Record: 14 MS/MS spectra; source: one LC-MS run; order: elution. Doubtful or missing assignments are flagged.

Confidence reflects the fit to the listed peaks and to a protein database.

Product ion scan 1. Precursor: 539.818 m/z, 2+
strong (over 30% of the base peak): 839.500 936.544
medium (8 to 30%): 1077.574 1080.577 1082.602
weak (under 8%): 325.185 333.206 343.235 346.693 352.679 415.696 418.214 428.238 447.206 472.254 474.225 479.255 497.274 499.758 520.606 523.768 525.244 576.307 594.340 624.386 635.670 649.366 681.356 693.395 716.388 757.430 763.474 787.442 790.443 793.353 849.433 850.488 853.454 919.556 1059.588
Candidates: no reliable match

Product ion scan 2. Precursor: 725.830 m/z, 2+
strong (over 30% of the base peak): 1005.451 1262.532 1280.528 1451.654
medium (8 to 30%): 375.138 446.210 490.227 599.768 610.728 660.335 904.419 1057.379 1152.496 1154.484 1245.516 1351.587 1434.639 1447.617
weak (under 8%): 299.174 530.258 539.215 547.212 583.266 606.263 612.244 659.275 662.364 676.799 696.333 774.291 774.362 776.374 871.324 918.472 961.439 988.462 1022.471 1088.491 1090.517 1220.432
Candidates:
#1 VAQM[Oxidation]TEDAVDAER [99%]
Peak identities: 299.174 -> b(3)+, 446.210 -> b(4)+, 490.227 -> y(4)+, 659.275 -> b(6)-NH3+, 660.335 -> y(6)+, 774.291 -> b(7)-NH3+, 904.419 -> y(8)+, 961.439 -> b(9)+, 1005.451 -> y(9)+, 1088.491 -> y(10)-CH4SO+, 1152.496 -> y(10)+, 1262.532 -> y(11)-H2O+, 1280.528 -> y(11)+, 1351.587 -> y(12)+

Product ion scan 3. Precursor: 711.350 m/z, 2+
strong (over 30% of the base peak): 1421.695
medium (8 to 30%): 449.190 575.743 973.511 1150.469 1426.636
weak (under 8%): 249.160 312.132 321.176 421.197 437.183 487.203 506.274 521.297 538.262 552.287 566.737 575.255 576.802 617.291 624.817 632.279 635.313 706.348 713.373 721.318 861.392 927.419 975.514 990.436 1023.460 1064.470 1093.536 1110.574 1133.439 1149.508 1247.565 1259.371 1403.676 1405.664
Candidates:
#1 SSHHPGIAEFPSR [99%]
Peak identities: 312.132 -> b(3)+, 421.197 -> a(4)+, 449.190 -> b(4)+, 506.274 -> y(4)+, 635.313 -> y(5)+, 706.348 -> y(6)+, 973.511 -> y(9)+, 1093.536 -> y(10)-NH3+, 1110.574 -> y(10)+, 1247.565 -> b(12)+, 1421.695 -> parent+

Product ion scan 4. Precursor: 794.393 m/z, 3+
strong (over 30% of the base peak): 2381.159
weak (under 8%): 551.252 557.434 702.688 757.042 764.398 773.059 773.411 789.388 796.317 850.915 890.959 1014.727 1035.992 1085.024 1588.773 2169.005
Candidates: no peptide assigned

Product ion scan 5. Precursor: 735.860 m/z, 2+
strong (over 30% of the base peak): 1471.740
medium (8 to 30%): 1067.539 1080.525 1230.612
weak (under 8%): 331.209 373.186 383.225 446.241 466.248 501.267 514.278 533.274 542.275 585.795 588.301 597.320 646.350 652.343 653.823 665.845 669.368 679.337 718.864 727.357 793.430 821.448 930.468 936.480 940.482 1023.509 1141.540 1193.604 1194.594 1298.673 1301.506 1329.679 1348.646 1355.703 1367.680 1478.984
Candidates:
#1 NYIGSDKYFHAR [90%]
Peak identities: 373.186 -> b(3)-H2O+, 383.225 -> y(3)+, 588.301 -> y(10)-H2O++, 597.320 -> y(10)++, 727.357 -> parent-NH3++, 821.448 -> y(6)+, 936.480 -> y(7)+, 1023.509 -> y(8)+, 1080.525 -> y(9)+, 1193.604 -> y(10)+

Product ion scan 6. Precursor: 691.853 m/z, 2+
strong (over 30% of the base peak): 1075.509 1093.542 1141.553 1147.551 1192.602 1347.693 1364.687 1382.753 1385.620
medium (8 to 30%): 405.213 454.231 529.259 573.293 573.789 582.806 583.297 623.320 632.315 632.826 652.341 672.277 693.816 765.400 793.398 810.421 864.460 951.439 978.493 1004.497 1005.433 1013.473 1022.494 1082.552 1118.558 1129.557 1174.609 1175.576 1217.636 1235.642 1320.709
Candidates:
#1 QLYNKYPDAVAT [99%]
Peak identities: 405.213 -> b(3)+, 454.231 -> b(7)++, 573.293 -> y(6)+, 623.320 -> b(11)-H2O++, 632.315 -> b(11)++, 793.398 -> b(6)-NH3+, 810.421 -> b(6)+, 864.460 -> y(8)+, 978.493 -> y(9)+, 1004.497 -> b(8)-H2O+, 1022.494 -> b(8)+, 1075.509 -> b(9)-H2O+, 1093.542 -> b(9)+, 1141.553 -> y(10)+, 1174.609 -> b(10)-H2O+, 1175.576 -> b(10)-NH3+, 1192.602 -> b(10)+

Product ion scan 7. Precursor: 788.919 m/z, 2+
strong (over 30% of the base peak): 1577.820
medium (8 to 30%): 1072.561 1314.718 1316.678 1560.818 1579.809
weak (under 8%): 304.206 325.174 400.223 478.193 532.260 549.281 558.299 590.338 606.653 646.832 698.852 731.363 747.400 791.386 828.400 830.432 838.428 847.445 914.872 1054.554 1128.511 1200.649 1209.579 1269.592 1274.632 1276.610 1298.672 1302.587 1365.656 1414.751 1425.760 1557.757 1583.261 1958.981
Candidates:
#1 YVNKEIQNAVN[Deamidated]GVK [60%]
#2 YVNKEIQN[Deamidated]AVNGVK [15%]
#3 YVNKEIQ[Deamidated]NAVNGVK [10%]
#4 anything else [15%]
The doubt is over which residue is modified.
Peak identities for the first candidate: 747.400 -> b(6)+, 830.432 -> y(8)+, 1054.554 -> y(10)-H2O+, 1072.561 -> y(10)+, 1200.649 -> y(11)+, 1274.632 -> b(11)+

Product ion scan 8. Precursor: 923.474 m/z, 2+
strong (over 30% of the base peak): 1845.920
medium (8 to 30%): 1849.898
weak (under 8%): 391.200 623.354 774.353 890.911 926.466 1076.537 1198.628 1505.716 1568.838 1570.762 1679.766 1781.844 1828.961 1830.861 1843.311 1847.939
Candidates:
#1 NYLAWYQQK[Formyl]PGQPPK [30%]
#2 anything else [70%]
Peak identities: 391.200 -> b(3)+, 623.354 -> y(6)+, 1198.628 -> y(10)+, 1505.716 -> b(12)+, 1568.838 -> y(13)+

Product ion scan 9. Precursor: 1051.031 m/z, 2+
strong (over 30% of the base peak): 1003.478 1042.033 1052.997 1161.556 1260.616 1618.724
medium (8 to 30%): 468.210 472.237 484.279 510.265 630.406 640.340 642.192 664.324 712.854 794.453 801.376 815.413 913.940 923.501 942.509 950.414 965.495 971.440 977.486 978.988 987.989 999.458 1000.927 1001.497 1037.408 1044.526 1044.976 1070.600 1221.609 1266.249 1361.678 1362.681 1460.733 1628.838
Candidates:
#1 QQLLEQTVSASDADQQALR [60%]
#2 anything else [40%]
Peak identities: 472.237 -> int LEQT, 484.279 -> int QLLE, 801.376 -> y(15)-NH3++, 923.501 -> b(8)-NH3+, 1003.478 -> y(9)+, 1042.033 -> parent-H2O++, 1161.556 -> y(11)+, 1260.616 -> y(12)+, 1361.678 -> y(13)+, 1362.681 -> y(13)+ isotope

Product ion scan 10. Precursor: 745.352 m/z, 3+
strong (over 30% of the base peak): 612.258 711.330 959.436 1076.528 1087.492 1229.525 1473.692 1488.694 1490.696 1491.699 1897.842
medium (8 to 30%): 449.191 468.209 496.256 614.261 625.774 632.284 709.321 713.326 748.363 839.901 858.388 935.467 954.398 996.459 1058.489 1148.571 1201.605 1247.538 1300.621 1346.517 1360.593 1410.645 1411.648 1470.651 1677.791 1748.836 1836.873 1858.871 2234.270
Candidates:
#1 ELN[Deamidated]QAGQETLVTGWGYHSSR [25%]
#2 ELNQAGQ[Deamidated]ETLVTGWGYHSSR [5%]
#3 anything else [70%]
The doubt is over which residue is modified.
Peak identities for the first candidate: 468.209 -> b(4)-H2O+, 632.284 -> y(5)-NH3+, 954.398 -> b(9)-H2O+, 996.459 -> y(18)++, 1677.791 -> y(15)+, 1748.836 -> b(16)+, 1858.871 -> y(17)-H2O+

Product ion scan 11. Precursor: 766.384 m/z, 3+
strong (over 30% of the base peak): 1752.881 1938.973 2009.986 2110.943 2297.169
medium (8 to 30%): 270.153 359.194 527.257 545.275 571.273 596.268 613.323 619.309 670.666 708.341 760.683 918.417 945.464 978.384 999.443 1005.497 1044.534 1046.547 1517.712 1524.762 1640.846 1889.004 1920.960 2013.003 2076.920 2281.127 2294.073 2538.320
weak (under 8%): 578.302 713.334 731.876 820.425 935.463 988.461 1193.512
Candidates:
#1 SSLAWLDEHTLVTTSHDASVK [85%]
#2 anything else [15%]
Peak identities: 359.194 -> b(4)+, 527.257 -> b(5)-H2O+, 545.275 -> b(5)+, 670.666 -> y(18)+++, 945.464 -> y(9)+, 1005.497 -> y(18)++, 1044.534 -> y(10)+, 1524.762 -> y(14)+, 1752.881 -> y(16)+, 1920.960 -> y(17)-H2O+, 1938.973 -> y(17)+, 2009.986 -> y(18)+

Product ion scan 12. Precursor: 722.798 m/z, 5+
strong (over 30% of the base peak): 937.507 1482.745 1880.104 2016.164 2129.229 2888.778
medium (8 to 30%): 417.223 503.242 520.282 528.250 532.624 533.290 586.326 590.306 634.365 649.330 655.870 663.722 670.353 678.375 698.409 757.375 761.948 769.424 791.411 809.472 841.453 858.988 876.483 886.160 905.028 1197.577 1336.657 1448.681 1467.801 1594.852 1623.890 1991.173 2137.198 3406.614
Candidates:
#1 PVNFKLLSHC[Carbamidomethyl]LLVTLAAHLPAEFTPAVHASLDK [60%]
#2 anything else [40%]
Peak identities: 532.624 -> y(15)+++, 533.290 -> y(5)+, 586.326 -> b(5)+, 590.306 -> b(10)-NH3++, 649.330 -> y(12)-NH3++, 670.353 -> y(6)+, 769.424 -> y(7)+, 937.507 -> y(9)+, 1482.745 -> y(14)+

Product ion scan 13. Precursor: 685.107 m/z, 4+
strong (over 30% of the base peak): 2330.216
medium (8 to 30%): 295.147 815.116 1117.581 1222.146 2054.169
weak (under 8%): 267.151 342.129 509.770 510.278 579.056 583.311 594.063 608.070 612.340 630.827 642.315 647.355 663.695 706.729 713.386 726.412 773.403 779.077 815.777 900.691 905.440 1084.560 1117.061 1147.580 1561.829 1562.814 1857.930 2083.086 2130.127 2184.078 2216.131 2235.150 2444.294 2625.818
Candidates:
#1 FFLPDEGKLQHLENELTHDIITK [90%]
Peak identities: 267.151 -> a(2)+, 295.147 -> b(2)+, 342.129 -> int PDE, 583.311 -> y(10)-H2O++, 663.695 -> y(17)+++, 713.386 -> b(12)++, 726.412 -> y(6)+, 773.403 -> y(13)-NH3++, 1117.061 -> y(19)++, 1222.146 -> y(21)++, 1562.814 -> y(13)+, 2216.131 -> y(19)-NH3+, 2330.216 -> y(20)+

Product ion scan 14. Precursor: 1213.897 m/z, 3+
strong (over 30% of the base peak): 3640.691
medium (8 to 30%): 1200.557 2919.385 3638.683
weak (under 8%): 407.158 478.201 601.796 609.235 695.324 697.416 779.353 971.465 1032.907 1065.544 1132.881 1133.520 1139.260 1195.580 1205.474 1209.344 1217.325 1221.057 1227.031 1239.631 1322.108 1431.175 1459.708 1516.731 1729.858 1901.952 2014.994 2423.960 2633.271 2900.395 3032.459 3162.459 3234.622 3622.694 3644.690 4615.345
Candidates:
#1 NEYAMIGNNMITC[Carbamidomethyl]IN[Deamidated]GIWTELPM[Oxidation]C[Carbamidomethyl]VATHQLK [60%]
#2 NEYAMIGNNMITC[Carbamidomethyl]IN[Deamidated]GIW[Oxidation]TELPMC[Carbamidomethyl]VATHQLK [10%]
#3 NEYAMIGNNMITC[Carbamidomethyl]IN[Deamidated]GIWTELP[Oxidation]MC[Carbamidomethyl]VATHQLK [10%]
#4 anything else [20%]
The doubt is over which residue is modified.
Peak identities for the first candidate: 407.158 -> b(3)+, 478.201 -> b(4)+, 609.235 -> b(5)+, 697.416 -> y(6)+, 779.353 -> b(7)+, 1132.881 -> y(29)+++, 1431.175 -> y(24)++, 1459.708 -> y(25)++, 1729.858 -> y(14)+, 2014.994 -> y(17)+, 2633.271 -> y(22)+, 2900.395 -> y(25)-H2O+, 3162.459 -> y(27)+

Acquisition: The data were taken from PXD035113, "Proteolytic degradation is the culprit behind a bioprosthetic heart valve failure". The biological material was derived from Homo sapiens. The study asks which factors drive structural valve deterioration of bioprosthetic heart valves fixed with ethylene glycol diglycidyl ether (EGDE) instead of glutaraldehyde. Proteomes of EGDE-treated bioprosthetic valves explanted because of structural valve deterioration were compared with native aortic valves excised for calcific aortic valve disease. Peptides were generated by digestion with trypsin. Spectrometer: maXis.